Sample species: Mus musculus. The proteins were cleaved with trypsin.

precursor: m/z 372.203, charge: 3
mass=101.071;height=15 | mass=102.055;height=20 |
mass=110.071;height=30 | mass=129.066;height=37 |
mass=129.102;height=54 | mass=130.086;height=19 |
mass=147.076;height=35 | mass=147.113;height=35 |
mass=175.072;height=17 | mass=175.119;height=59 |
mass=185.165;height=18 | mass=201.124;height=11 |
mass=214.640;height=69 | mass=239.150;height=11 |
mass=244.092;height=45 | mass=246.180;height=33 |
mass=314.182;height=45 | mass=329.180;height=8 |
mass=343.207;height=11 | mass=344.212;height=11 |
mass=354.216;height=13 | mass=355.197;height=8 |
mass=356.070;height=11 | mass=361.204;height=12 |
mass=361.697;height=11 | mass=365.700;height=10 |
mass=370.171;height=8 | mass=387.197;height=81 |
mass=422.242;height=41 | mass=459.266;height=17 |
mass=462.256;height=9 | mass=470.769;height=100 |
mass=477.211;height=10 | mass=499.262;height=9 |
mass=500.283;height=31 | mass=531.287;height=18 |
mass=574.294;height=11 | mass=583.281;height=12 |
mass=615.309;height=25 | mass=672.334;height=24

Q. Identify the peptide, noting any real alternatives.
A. SSPLRGPGTSR
Match probability: 99%

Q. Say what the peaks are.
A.
  175.119 y1 +R
  574.294 y6
  365.700 y7 2+ +R
  422.242 y8 2+ +L
  470.769 y9 2+ +P
  314.182 y9 3+
  175.072 b2 +SS
  499.262 y5-H2O
  462.256 y9-NH3 2+
  147.076 a2
Another precursor seems to contribute: AGDLPDR (2+), giving b2 129.066, b3 244.092, y3 387.197, y4 500.283, y5 615.309, y6 672.334